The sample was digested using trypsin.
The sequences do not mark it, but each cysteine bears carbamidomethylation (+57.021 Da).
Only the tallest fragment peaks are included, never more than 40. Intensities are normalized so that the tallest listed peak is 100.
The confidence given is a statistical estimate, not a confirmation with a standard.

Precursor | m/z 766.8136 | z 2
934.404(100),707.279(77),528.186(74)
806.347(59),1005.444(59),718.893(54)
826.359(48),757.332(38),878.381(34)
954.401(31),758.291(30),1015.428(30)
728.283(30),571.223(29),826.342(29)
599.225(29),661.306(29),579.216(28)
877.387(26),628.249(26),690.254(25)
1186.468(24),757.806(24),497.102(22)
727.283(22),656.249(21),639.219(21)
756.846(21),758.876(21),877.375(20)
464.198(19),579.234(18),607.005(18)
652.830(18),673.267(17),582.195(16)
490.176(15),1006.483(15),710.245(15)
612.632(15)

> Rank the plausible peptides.
LGNY[Phospho]AGAVQDCER - 99%

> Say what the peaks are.
464.20: y3, 579.22: y4, 707.28: y5, 806.35: y6, 877.39: y7, 934.40: y8, 1005.44: y9, 528.19: b4, 599.23: b5, 656.25: b6, 727.28: b7, 826.34: b8, 954.40: b9, 690.25: y5-NH3, 582.20: b5-NH3, 639.22: b6-NH3, 710.25: b7-NH3, 628.25: a6, 757.81: precursor-H2O++, 758.29: precursor-NH3++